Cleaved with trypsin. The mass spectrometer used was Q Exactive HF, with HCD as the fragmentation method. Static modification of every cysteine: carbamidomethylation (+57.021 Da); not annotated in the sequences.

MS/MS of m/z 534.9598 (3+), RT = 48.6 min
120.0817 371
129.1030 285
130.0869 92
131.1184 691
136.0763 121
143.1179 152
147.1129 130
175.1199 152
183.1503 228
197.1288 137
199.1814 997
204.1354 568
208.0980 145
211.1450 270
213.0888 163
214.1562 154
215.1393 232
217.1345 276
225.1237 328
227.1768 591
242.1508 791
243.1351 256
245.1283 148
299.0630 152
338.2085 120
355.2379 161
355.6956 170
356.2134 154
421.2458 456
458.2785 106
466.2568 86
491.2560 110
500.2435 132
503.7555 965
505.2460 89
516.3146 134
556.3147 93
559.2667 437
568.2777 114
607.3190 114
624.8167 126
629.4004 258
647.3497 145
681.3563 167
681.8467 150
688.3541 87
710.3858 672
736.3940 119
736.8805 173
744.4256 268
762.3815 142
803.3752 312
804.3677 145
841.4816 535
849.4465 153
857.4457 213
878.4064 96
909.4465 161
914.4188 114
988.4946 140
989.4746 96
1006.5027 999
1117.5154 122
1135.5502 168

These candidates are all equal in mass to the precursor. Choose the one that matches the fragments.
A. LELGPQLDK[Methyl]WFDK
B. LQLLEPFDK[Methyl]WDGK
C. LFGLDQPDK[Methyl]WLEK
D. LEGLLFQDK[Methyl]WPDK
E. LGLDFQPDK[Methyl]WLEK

Answer: B

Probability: 85%
Fragment ions: 120.0817: imm. F; 129.1030: y1-H2O+; 130.0869: y1-NH3+; 147.1129: y1+; 199.1814: int. LL-CO; 204.1354: y2+; 214.1562: a2+; 215.1393: int. LE-CO; 217.1345: int. PF-CO; 225.1237: b2-NH3+; 227.1768: int. LL; 242.1508: b2+; 243.1351: int. LE; 245.1283: int. PF; 338.2085: b3-NH3+; 355.2379: b3+; 503.7555: y8++; 505.2460: y4+; 559.2667: y9-H2O++; 568.2777: y9++; 624.8167: y10++; 647.3497: y5+; 681.3563: y11++; 736.3940: y12-H2O++; 736.8805: y12-NH3++; 762.3815: y6+; 803.3752: int. PFDK[Methyl]WD; 841.4816: b7+; 909.4465: y7+; 988.4946: y8-H2O+; 989.4746: y8-NH3+; 1006.5027: y8+; 1117.5154: y9-H2O+; 1135.5502: y9+